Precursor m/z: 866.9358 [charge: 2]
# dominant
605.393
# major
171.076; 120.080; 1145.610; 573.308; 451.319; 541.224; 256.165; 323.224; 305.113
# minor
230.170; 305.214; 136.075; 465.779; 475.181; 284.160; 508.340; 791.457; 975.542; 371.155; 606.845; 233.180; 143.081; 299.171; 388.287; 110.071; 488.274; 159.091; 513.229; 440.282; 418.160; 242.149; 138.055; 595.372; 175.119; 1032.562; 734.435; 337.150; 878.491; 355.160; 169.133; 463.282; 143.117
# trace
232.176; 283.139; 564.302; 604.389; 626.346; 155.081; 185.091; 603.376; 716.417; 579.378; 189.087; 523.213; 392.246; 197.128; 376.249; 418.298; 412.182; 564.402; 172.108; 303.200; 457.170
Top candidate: QGPEESGLGDGTGPK[+304.2071]
Reliability: 35%
Could also be: other - 65%
Neutral mass: 1731.857 Da
Peak labels: y1 +K[+304.2071] = 451.319 | y3 +GP = 605.393 | y6 +DGT = 878.491 | b3 +QGP = 283.139 | b4 +E = 412.182 | b5 +E = 541.224 | b5-H2O = 523.213 | a5 = 513.229 | intact tag = 305.214

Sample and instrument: Species: Homo sapiens. Enzyme used for proteolysis: trypsin. For these measurements the instrument was Orbitrap Exploris 480 and fragmentation was done by HCD.